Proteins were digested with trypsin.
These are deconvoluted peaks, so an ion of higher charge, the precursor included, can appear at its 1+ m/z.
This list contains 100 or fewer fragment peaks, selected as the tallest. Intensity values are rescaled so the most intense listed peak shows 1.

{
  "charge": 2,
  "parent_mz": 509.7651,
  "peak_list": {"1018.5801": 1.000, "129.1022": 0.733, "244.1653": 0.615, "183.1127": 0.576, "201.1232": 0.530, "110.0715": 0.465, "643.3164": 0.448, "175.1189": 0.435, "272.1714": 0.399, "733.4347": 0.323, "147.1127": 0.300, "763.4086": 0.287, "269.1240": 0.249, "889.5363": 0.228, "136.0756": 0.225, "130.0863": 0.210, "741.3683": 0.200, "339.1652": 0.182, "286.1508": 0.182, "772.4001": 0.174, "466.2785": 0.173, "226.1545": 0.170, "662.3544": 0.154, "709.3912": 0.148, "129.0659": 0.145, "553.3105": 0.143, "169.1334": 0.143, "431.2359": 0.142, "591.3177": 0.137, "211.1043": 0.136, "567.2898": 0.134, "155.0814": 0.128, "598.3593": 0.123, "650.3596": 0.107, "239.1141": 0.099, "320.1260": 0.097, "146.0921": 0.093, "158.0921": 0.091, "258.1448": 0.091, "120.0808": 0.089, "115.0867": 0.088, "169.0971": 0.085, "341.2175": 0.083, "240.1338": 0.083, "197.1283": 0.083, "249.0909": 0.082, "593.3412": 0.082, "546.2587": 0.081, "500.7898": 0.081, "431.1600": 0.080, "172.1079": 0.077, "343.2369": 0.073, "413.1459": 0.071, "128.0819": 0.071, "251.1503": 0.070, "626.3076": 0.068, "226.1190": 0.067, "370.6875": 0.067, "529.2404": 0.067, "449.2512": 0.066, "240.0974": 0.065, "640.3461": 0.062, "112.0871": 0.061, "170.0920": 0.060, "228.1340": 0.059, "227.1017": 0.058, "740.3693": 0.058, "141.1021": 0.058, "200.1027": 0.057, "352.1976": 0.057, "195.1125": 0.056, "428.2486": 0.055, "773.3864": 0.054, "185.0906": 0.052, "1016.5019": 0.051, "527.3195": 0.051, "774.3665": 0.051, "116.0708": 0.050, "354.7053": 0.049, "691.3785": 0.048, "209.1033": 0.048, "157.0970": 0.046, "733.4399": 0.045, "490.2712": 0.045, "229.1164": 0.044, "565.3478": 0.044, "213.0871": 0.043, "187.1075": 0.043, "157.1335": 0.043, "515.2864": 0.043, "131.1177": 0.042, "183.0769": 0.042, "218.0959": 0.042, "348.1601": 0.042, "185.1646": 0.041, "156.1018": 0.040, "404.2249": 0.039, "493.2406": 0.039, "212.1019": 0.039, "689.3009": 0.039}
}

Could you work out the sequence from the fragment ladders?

Given a precursor m/z of 509.7651 and a charge of 2+, the neutral mass equals 1017.516 Da.

Take water plus a proton (19.018) as the start and read the y series from the C-terminus:
y1 147.1127: +128.0949 = K
y2 244.1653: +97.0526 = P
y3 343.2369: +99.0716 = V
y4 490.2712: +147.0343 = M(+15.99)
y5 591.3177: +101.0465 = T
y6 662.3544: +71.0367 = A
End of the y ladder to MH+: 356.17 = unidentified residues

The steps fix [356.17]ATM[Oxidation]VPK, where a mass stands for residues that they leave open.

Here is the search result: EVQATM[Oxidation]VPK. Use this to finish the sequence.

EVQ accounts for the 356.17 gap (calc. 356.170).
The whole peptide comes to 1017.516 Da, against 1017.516 measured.

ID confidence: 99%
Fragment matches: y1 = 147.1127; y2 = 244.1653; y3 = 343.2369; y4 = 490.2712; y5 = 591.3177; y6 = 662.3544; b2 = 229.1164; y1-H2O = 129.1022; y1-NH3 = 130.0863; y2-H2O = 226.1545; y5-CH4SO = 527.3195; y6-CH4SO = 598.3593; y7-H2O = 772.4001; y7-NH3 = 773.3864; b2-H2O = 211.1043; b3-H2O = 339.1652; a2 = 201.1232